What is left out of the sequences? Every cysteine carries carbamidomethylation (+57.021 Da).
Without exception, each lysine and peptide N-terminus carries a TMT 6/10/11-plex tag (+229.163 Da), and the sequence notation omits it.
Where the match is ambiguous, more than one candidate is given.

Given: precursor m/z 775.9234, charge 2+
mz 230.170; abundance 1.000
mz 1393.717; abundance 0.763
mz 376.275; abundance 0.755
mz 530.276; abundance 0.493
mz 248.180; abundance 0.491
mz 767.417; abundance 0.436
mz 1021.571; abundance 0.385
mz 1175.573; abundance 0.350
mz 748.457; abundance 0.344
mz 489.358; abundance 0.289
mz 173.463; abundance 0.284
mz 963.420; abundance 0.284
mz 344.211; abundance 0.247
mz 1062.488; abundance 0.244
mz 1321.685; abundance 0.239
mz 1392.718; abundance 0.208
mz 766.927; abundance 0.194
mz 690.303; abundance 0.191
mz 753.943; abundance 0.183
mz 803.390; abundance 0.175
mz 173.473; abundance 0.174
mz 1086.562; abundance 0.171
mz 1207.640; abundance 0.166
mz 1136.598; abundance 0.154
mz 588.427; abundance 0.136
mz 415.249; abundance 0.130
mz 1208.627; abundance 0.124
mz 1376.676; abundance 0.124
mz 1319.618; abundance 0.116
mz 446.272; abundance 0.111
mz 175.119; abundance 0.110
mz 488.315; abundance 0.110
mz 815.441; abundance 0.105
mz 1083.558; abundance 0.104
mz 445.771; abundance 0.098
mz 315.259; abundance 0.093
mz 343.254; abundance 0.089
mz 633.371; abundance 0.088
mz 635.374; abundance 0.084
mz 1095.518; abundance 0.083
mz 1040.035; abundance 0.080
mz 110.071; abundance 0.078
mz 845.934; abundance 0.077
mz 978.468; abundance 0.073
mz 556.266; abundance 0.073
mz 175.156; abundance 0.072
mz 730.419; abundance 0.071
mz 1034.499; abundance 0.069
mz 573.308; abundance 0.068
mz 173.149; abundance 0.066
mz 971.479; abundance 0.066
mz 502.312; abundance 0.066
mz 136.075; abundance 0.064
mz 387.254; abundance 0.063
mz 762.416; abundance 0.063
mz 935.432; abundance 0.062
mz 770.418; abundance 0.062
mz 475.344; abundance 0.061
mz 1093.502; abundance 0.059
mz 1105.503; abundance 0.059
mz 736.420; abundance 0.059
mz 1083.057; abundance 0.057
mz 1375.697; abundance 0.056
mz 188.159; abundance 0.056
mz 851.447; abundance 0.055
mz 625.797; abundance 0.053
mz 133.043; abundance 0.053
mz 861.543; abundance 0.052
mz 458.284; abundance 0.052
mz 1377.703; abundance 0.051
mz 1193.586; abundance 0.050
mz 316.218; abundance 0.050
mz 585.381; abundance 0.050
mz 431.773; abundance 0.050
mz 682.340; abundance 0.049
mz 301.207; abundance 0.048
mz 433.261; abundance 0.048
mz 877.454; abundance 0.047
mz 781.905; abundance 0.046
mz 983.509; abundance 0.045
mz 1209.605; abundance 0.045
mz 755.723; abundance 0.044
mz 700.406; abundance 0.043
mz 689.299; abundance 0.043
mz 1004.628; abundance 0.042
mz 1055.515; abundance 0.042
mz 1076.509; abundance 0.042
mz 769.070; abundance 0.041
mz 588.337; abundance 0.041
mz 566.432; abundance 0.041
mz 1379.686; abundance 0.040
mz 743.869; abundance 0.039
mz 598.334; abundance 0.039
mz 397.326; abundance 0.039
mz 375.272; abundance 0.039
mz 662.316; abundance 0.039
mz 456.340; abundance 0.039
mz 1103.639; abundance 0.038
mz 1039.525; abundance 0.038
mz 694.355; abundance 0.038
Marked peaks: 376.28 [y(1)]; 489.36 [y(2)]; 588.43 [y(3)]; 748.46 [y(4)]; 861.54 [y(5)]; 1021.57 [y(6)]; 1136.60 [y(7)]; 1207.64 [y(8)]; 344.21 [b(1)]; 415.25 [b(2)]; 530.28 [b(3)]; 690.30 [b(4)]; 803.39 [b(5)]; 963.42 [b(6)]; 1062.49 [b(7)]; 1175.57 [b(8)]; 316.22 [a(1)]; 387.25 [a(2)]; 1034.50 [a(7)]; 767.42 [precursor-NH3(2+)]; 133.04 [C(cam) immonium]; 230.17 [whole tag]
Interpretation: NADCICVLK [0.99]
Monoisotopic mass: 1549.8362 Da; Precursor mass error: -2.6 ppm; Matched intensity: 46%; Bonds covered: 8 of 8; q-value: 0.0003; Protein match: Uncharacterized protein (CTHT_0057800, G0SCM9); Location: 656-664; Order taken from the database: none

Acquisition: Taxonomy: Thermochaetoides thermophila. Sample details: strain: CGMCC 3.17990; material: mycelium; medium: CCM medium; time: 3 days growth; temperature: 30, 50 and 55 °C mixed in one TMT set; fraction: 6. The digest was prepared with trypsin. Mass spectrometer Q Exactive Plus, fragmentation HCD.